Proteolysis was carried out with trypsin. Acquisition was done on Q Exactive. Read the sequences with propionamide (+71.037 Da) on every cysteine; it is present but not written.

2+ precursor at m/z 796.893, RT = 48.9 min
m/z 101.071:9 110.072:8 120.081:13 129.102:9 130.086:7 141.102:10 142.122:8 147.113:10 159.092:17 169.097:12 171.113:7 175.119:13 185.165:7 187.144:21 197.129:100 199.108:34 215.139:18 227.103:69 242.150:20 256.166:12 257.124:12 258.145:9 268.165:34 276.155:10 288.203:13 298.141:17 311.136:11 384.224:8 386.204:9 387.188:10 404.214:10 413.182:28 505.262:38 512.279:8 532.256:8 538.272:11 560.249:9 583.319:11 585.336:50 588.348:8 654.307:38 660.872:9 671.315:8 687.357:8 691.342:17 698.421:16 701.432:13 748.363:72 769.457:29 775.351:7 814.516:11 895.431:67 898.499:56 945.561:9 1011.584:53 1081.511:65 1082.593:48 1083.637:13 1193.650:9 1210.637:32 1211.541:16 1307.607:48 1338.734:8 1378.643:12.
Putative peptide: LTAPEWFGWTQEK - almost certain
Mods: none; Molecular formula: C76H105N17O21; Monoisotopic mass: 1591.7671 Da; Share of listed intensity explained: 60%; Bond coverage: 10 of 12; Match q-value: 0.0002; Precursor neutral mass: 1591.771 Da
Assignments:
b2-H2O: 197.13
y6: 748.36
int. PE: 227.10
y7: 895.43
y8: 1081.51
y10: 1307.61
y4: 505.26
y10++: 654.31
int. PE-CO: 199.11
b3-H2O: 268.17
int. PEW: 413.18
a2: 187.14
b2: 215.14
imm W: 159.09
int. APE: 298.14
y5: 691.34
imm F: 120.08
y11: 1378.64
int. AP: 169.10
int. AP-CO: 141.10
y2: 276.16
y3: 404.21
y3-NH3: 387.19
y1: 147.11
int. PEWF: 560.25
imm Q: 101.07
y2-H2O: 258.15
y3-H2O: 386.20
y1-H2O: 129.10
y8-H2O++: 532.26
y1-NH3: 130.09